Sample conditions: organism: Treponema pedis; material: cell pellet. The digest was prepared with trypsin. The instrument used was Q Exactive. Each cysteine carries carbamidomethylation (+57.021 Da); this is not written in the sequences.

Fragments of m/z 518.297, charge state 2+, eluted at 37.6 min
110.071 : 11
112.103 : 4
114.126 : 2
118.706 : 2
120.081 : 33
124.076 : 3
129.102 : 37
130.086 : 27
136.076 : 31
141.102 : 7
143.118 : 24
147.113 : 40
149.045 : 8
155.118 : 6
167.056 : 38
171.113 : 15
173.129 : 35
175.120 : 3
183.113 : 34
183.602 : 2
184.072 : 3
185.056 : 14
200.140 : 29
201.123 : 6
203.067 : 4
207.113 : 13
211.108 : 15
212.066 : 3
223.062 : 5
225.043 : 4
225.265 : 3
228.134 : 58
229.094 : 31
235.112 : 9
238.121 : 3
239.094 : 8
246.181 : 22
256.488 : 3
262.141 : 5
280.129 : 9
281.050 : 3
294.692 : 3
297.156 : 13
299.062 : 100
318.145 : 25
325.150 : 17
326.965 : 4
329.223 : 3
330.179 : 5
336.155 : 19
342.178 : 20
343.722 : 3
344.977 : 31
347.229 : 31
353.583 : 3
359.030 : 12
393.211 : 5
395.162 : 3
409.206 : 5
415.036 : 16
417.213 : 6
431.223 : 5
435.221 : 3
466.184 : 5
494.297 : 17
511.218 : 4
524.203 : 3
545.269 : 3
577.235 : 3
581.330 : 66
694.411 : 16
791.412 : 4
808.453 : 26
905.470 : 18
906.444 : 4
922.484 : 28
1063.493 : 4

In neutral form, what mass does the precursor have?
Applying (m/z − 1.00728) × 2 yields 1034.579 Da.

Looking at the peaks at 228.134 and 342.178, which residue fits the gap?
The gap equals 114.044 and corresponds to asparagine (N), which has a residue mass of 114.043.

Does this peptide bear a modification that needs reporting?
No, none.

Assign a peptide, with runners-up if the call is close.
INNISFTVK, 0.99

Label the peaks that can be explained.
147.113 (y1); 246.181 (y2); 347.229 (y3); 494.297 (y4); 581.330 (y5); 694.411 (y6); 808.453 (y7); 228.134 (b2); 342.178 (b3); 129.102 (y1-H2O); 130.086 (y1-NH3); 905.470 (y8-NH3); 211.108 (b2-NH3); 325.150 (b3-NH3); 200.140 (a2); 173.129 (internal-IS-CO); 183.113 (internal-IS-H2O); 201.123 (internal-IS); 229.094 (internal-NN); 318.145 (internal-SFT-H2O); 336.155 (internal-SFT); 435.221 (internal-SFTV); 120.081 (imm. F)

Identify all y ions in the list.
y1, y2, y3, y4, y5, y6 and y7.

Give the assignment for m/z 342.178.
The ion b3 accounts for m/z 342.178: the first 3 residues (INN), charge 1+.